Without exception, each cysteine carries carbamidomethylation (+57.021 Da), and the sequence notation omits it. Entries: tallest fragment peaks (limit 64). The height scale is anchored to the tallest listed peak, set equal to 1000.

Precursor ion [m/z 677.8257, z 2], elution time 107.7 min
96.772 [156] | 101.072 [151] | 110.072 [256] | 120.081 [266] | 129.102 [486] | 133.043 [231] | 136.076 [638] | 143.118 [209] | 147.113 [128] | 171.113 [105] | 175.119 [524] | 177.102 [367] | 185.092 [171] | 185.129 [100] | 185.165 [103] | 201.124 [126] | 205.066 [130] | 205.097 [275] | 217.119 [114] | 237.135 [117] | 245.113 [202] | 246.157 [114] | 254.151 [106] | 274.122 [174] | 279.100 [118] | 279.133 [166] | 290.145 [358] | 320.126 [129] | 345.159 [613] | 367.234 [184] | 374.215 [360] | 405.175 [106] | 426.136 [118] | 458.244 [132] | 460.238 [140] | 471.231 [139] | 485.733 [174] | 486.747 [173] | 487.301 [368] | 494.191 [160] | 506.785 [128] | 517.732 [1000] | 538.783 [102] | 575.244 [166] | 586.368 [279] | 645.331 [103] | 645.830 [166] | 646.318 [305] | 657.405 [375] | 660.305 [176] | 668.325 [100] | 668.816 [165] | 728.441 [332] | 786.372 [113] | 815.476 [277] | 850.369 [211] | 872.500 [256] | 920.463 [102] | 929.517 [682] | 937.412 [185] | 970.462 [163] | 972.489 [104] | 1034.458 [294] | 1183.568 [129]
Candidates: {"YDM[Oxidation]GGSAAVIGAAR": 0.50, "YDM[Oxidation]GGSAAVLGAAR": 0.50}
Observed mass: 1353.637 Da
Peak assignments for the leading candidate: 929.517 -> y11; 136.076 -> Y immonium; 175.119 -> y1; 657.405 -> y7; 487.301 -> y5; 374.215 -> y4; 728.441 -> y8; 586.368 -> y6; 815.476 -> y9; 872.500 -> y10; 645.830 -> precursor-CH4SO^2; 668.816 -> precursor-H2O^2; 506.785 -> y12-CH4SO^2; 279.100 -> b2; 426.136 -> b3; 246.157 -> y2; 538.783 -> y12^2

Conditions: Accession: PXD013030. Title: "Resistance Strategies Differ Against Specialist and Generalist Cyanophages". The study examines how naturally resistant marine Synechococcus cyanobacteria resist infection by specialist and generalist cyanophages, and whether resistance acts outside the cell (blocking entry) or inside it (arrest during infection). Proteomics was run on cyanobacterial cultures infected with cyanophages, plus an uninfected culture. Digestion of the proteins employed trypsin. Mass spectrometer Q Exactive, fragmentation HCD.